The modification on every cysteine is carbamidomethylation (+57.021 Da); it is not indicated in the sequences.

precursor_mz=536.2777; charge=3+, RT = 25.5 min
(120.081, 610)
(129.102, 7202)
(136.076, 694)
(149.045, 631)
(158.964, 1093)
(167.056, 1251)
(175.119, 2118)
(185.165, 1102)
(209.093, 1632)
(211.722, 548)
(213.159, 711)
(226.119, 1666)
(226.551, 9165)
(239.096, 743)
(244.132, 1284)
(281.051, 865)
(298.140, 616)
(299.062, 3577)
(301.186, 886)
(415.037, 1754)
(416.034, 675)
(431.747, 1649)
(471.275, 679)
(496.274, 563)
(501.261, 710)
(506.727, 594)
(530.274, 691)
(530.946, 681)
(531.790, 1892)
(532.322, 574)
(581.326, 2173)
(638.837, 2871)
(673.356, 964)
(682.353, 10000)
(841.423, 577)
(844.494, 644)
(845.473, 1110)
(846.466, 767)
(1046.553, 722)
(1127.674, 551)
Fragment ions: 175.119 y1 +R | 532.322 y4 +PLF | 431.747 y7^2 +SSR | 496.274 y8^2 +E | 531.790 y9^2 +A | 581.326 y10^2 +V | 638.837 y11^2 +D | 682.353 y12^2 +S | 244.132 b2 +DK | 844.494 y7-H2O | 845.473 y7-NH3 | 673.356 y12-H2O^2 | 226.119 b2-H2O | 530.274 prec-H2O^3 | 120.081 imm F
Suggested sequence: DKSDVAESSRPLFR (prob. 0.99)
Calculated mass: 1605.8111 Da
Mass error: +0.1 ppm
Explained intensity: 43%
Bond coverage: 8 of 13
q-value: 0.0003
Neutral mass: 1605.811 Da

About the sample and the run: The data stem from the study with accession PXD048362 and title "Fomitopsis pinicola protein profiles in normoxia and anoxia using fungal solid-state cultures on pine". The biological material was derived from Fomitopsis pinicola. Digestion protease: trypsin. MS instrument: Orbitrap Exploris 480.